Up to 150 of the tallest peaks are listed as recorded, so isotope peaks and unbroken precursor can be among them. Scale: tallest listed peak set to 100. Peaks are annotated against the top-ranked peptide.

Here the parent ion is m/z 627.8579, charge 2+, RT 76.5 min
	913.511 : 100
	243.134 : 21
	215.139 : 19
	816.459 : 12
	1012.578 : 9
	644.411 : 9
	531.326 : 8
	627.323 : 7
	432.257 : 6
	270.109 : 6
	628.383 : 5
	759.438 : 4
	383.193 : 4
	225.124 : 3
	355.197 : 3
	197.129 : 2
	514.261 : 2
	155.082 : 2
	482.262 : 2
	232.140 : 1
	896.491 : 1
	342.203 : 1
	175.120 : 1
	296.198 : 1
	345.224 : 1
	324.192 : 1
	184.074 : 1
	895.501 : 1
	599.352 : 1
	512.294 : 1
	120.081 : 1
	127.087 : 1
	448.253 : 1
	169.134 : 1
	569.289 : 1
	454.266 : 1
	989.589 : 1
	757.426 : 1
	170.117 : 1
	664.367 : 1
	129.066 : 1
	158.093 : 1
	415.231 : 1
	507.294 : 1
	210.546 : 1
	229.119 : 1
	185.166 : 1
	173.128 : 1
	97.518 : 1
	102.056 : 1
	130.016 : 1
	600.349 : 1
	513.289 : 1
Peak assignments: 913.511 y(9), 243.134 b(2), 215.139 a(2), 816.459 y(8), 1012.578 y(10), 644.411 y(6), 531.326 y(5), 432.257 y(4), 270.109 internal PGD, 759.438 y(7), 383.193 internal PGDI, 225.124 b(2)-H2O, 197.129 internal VP, 155.082 internal PG, 482.262 internal PGDIV, 232.140 y(2), 896.491 y(9)-NH3, 342.203 b(3), 175.120 y(1), 345.224 y(3), 324.192 b(3)-H2O, 895.501 y(9)-H2O, 127.087 internal PG-CO, 448.253 y(9)-H2O²⁺, 169.134 internal VP-CO, 158.093 y(1)-NH3, 415.231 y(4)-NH3, 229.119 internal DI, 102.056 a(1)
Call: EIVPGDIVSIGR 0.99
Mods: none
Chemical formula: C55H95N15O18
Theoretical neutral mass: 1253.6980 Da
Precursor mass error: +2.6 ppm
Matched intensity: 90%
Cleavages seen: 10 of 11
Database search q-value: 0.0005
Protein match: Endoplasmic reticulum transmembrane helix translocase (ATP13A1, Q9HD20)
Location: 316-327
Protein's organism: Homo sapiens
Precursor neutral mass: 1253.701 Da

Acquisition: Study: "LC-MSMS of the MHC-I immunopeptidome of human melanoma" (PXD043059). Biological source: Homo sapiens. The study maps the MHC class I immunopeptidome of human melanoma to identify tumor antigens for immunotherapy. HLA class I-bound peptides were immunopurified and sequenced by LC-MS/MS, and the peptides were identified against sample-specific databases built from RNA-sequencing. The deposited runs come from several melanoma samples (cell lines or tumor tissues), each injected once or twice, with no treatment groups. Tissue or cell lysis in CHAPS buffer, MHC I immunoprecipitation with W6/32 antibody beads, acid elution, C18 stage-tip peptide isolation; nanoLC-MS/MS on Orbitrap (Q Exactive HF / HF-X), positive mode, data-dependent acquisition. Sample details: extract: MHC class I immunoprecipitated peptides. Digestion enzyme: none used.